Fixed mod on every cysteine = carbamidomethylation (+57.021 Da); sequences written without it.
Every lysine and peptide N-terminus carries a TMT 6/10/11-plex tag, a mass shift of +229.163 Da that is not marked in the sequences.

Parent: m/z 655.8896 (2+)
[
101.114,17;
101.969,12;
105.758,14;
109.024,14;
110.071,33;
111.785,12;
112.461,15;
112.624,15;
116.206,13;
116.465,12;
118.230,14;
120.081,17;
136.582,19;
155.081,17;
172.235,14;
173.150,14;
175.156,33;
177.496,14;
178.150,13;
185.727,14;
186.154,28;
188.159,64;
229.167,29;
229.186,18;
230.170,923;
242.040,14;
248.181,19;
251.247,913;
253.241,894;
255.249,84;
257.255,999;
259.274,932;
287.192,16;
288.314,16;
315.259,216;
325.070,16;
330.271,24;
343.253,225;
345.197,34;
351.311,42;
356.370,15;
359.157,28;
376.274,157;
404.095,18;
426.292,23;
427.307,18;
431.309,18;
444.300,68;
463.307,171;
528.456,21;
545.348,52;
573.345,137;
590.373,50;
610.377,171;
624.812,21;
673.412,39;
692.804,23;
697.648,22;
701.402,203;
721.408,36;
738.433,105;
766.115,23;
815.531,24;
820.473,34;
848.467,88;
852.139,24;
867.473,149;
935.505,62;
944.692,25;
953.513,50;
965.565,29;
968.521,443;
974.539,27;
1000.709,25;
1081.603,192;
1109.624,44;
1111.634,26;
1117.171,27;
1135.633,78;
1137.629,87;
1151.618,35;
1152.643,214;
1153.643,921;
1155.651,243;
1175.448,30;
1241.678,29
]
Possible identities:
1. ITEQFSK | firm
Modified residues: only the fixed ones; Calculated monoisotopic mass: 1309.7647 Da; Matched intensity: 33%; Bond coverage: 6 of 6; Stretches of unproven order: none
What each peak is:
whole tag 230.17
y6 968.52
b1 343.25
a1 315.26
b4 701.40
y2 463.31
y3 610.38
y1 376.27
y5 867.47
b3 573.35
y4 738.43
b5 848.47
b2 444.30
b6 935.51
a3 545.35
y4-NH3 721.41
a5 820.47
internal TEQ 359.16
b2-H2O 426.29
imm(F) 120.08

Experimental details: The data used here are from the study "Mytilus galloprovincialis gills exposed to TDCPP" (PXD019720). The material is from Mytilus galloprovincialis. The protein sample was treated with trypsin for digestion. Acquired on LTQ Orbitrap Elite.